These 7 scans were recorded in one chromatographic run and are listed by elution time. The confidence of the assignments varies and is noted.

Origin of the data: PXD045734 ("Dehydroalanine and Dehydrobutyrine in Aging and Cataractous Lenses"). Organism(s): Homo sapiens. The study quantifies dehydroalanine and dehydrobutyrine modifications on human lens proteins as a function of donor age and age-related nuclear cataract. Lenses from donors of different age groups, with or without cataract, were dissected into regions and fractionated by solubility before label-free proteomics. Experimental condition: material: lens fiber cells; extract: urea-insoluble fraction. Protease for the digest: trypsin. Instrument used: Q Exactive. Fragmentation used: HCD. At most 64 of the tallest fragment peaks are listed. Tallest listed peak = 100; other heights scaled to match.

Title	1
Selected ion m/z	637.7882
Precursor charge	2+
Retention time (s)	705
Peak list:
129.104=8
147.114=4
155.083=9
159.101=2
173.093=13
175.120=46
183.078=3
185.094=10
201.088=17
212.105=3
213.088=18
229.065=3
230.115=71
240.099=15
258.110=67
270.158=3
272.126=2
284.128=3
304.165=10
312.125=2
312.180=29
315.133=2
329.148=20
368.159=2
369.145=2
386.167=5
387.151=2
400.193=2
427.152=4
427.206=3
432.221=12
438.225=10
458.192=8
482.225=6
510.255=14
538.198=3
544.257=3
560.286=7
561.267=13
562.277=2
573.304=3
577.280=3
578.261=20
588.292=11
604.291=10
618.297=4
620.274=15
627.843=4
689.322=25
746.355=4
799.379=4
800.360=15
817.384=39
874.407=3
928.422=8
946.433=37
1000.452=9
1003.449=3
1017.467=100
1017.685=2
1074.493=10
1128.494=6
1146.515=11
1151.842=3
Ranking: {"EAQEAADQQER": "45%", "EAEQAADQQER": "30%"}
Explained peaks under the best match:
a2 173.093
y1 175.120
b2-H2O 183.078
b2 201.088
int. AAD 258.110
int. EAA 272.126
y2 304.165
b3-NH3 312.125
int. ADQ 315.133
b3 329.148
int. EAAD 387.151
y7-H2O²⁺ 400.193
y3 432.221
b4 458.192
y4 560.286
y6 746.355
y7-H2O 799.379
y7-NH3 800.360
y7 817.384
y8-H2O 928.422
y8 946.433
y9 1074.493
y10-NH3 1128.494

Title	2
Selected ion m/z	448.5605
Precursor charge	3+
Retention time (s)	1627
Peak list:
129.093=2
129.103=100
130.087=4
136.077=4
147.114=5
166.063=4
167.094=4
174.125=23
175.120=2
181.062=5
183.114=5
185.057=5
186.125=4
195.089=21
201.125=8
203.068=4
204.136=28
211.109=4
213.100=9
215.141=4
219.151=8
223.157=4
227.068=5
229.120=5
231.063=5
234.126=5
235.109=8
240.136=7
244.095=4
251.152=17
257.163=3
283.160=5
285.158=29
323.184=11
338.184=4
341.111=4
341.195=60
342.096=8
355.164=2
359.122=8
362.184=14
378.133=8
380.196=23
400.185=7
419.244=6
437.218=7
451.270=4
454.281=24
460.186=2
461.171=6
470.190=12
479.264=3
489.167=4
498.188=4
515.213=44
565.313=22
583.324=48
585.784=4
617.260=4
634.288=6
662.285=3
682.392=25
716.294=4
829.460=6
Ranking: {"[+57.0215]-VQDDFVEIHGK": "75%"}
Explained peaks:
a1 129.103
y1-NH3 130.087
y1 147.114
int. HG-CO 167.094
y2-H2O 186.125
int. HG 195.089
int. VE-CO 201.125
int. DD-CO 203.068
y2 204.136
int. VE-H2O 211.109
int. IH-CO 223.157
int. VE 229.120
int. DD 231.063
int. QD 244.095
int. IH 251.152
a2 257.163
y5-H2O²⁺ 283.160
b2 285.158
y3-H2O 323.184
y3 341.195
int. QDD 359.122
int. EIH-H2O 362.184
int. DDF 378.133
int. EIH 380.196
b3 400.185
int. EIHG 437.218
y4 454.281
int. VEIH 479.264
b4-NH3 498.188
b4 515.213
y5-H2O 565.313
y5 583.324
y10-NH3²⁺ 585.784
a5 634.288
b5 662.285
y6 682.392
y7 829.460

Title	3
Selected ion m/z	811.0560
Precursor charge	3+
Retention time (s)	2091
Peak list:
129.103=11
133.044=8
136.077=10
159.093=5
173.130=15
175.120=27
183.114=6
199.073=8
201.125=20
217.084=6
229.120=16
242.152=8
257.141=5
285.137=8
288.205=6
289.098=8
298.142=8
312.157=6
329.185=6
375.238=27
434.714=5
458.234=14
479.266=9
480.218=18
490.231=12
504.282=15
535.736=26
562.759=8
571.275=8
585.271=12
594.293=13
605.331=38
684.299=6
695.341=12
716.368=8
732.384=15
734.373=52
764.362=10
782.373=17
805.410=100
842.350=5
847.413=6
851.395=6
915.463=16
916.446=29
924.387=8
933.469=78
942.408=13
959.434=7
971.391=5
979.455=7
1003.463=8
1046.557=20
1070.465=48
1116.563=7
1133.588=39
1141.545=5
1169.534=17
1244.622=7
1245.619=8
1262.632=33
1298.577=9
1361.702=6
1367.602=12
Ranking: {"VELHN[+0.9840]TSC[+57.0215]QVQ[+0.9840]SLQAETESLR": "98%"}
Explained peaks:
imm C(cam) 133.044
y1 175.120
int. N[+0.9840]T-H2O 199.073
a2 201.125
int. N[+0.9840]T 217.084
b2 229.120
int. LQ 242.152
y2 288.205
int. C[+57.0215]Q 289.098
int. SLQ 329.185
y3 375.238
y8-H2O²⁺ 458.234
b4 479.266
y4 504.282
b9²⁺ 535.736
b10²⁺ 585.271
b5 594.293
y5 605.331
b12-H2O²⁺ 684.299
b6 695.341
y6-H2O 716.368
y6 734.373
b7-H2O 764.362
b7 782.373
y7 805.410
y8-H2O 915.463
y8-NH3 916.446
b8-H2O 924.387
y8 933.469
b8 942.408
y9 1046.557
b9 1070.465
y10-NH3 1116.563
y10 1133.588
a10 1141.545
b10 1169.534
y11-H2O 1244.622
y11-H2O M+1 1245.619
y11 1262.632
b11 1298.577
y12 1361.702
b12-H2O 1367.602

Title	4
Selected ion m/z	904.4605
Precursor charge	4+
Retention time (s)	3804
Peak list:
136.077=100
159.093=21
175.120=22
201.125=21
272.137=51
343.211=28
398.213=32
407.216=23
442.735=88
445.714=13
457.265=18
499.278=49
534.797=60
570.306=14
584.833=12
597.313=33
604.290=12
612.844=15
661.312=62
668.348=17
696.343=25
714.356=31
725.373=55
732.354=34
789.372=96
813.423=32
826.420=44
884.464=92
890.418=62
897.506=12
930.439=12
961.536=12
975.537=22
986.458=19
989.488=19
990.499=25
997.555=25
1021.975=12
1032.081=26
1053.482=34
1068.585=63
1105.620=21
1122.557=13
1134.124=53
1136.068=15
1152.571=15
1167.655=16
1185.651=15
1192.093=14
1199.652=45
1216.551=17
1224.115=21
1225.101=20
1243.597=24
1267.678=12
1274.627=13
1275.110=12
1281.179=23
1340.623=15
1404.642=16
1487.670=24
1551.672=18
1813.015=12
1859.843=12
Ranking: {"RNGQ[+0.9840]LGSVALAVGFSLALGHLFGMYYTGAGM[+15.9949]NPAR picked at isotope +1": "90%"}
Explained peaks:
imm Y 136.077
y1 175.120
int. SL 201.125
y3 343.211
b8-H2O²⁺ 398.213
b8²⁺ 407.216
b9²⁺ 442.735
y9²⁺ 445.714
b10²⁺ 499.278
b11²⁺ 534.797
b5 570.306
y6-CH4SO 597.313
y5 604.290
b13²⁺ 612.844
y6 661.312
y7-CH4SO 668.348
b7-H2O 696.343
b7 714.356
y8-CH4SO 725.373
y7 732.354
y8 789.372
b8 813.423
y9-CH4SO 826.420
b9 884.464
y9 890.418
b20²⁺ 975.537
y18²⁺ 986.458
y10-CH4SO 989.488
y10-CH4SO M+1 990.499
b10 997.555
b21²⁺ 1032.081
y10 1053.482
b11 1068.585
b22²⁺ 1105.620
b23²⁺ 1134.124
b12 1167.655
b24²⁺ 1199.652
y11 1216.551
b25²⁺ 1281.179
y14 1551.672
b19 1813.015

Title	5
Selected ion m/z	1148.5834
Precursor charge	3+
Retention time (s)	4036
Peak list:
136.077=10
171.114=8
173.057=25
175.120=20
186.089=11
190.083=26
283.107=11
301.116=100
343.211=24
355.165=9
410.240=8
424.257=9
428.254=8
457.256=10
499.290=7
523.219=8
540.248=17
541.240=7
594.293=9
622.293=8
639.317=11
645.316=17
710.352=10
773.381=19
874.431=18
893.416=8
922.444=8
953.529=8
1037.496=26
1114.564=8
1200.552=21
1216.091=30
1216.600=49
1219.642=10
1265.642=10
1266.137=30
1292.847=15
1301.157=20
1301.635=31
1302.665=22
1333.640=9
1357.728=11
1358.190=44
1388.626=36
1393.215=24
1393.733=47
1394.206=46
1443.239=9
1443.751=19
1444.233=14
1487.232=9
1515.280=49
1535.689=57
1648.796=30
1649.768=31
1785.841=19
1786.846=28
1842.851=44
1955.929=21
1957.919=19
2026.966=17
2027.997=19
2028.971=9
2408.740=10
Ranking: {"N[+0.9840]GQLGSVALAVGFSLALGHLFGMYYTGAGMNPAR picked at isotope +2": "85%"}
Explained peaks:
imm Y 136.077
int. LG 171.114
b2 173.057
y1 175.120
int. GQ 186.089
b3-H2O 283.107
b3 301.116
y3 343.211
y4 457.256
b6-H2O 540.248
b6-NH3 541.240
b7-H2O 639.317
y6 645.316
b8-H2O 710.352
y8 773.381
y9 874.431
y16²⁺ 893.416
y10 1037.496
y11 1200.552
y23²⁺ 1216.091
y23²⁺ M+1 1216.600
y24²⁺ 1265.642
y24²⁺ M+1 1266.137
y25²⁺ 1301.157
b14 1302.665
y13 1388.626
y27²⁺ 1393.215
y14 1535.689
y15 1648.796
y16 1785.841
y16 M+1 1786.846
y17 1842.851
y18 1955.929
y19 2026.966

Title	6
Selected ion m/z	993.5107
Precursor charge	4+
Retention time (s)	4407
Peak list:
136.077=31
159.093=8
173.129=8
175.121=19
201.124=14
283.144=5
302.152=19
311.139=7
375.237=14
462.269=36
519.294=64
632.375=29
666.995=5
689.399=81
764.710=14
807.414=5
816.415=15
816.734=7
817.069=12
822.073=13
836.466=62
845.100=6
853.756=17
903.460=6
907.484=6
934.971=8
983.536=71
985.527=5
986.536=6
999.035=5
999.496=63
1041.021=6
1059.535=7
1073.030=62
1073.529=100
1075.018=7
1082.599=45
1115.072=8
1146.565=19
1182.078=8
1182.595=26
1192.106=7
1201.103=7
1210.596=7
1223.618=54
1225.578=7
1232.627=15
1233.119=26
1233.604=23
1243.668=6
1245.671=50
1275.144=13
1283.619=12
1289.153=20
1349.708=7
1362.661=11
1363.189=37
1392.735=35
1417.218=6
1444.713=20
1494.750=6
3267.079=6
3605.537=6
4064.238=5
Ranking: {"M[+15.9949]WELRSASFWRAIFAEFFATLFYVFFGLGSSLR picked at isotope +2": "50%", "MW[+15.9949]ELRSASFWRAIFAEFFATLFYVFFGLGSSLR picked at isotope +2": "25%", "MWELRSASFW[+15.9949]RAIFAEFFATLFYVFFGLGSSLR picked at isotope +2": "25%"}
Explained peaks under the best match:
imm Y 136.077
imm W 159.093
int. SL-CO 173.129
y1 175.121
int. SL 201.124
int. FY-CO 283.144
int. FY 311.139
y3 375.237
y4 462.269
y5 519.294
y6 632.375
y7 689.399
b18³⁺ 764.710
b20³⁺ 822.073
y8 836.466
b15²⁺ 934.971
y9 983.536
y17²⁺ 986.536
b16²⁺ 999.496
b17²⁺ 1073.030
b17²⁺ M+1 1073.529
y10 1082.599
b18²⁺ 1146.565
b19²⁺ 1182.078
y11 1245.671
b21²⁺ 1289.153
y12 1392.735

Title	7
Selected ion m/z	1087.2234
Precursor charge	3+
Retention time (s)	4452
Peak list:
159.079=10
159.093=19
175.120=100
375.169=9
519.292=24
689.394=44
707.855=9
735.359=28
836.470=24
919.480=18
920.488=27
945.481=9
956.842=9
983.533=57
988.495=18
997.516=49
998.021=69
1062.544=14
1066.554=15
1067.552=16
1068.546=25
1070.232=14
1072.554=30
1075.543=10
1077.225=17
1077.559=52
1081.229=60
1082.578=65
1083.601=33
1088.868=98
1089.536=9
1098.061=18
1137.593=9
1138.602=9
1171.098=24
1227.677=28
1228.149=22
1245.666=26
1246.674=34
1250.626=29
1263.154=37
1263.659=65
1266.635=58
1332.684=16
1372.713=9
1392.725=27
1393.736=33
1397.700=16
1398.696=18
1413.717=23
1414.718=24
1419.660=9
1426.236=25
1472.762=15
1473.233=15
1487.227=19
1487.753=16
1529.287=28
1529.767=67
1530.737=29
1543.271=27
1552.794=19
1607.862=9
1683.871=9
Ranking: unknown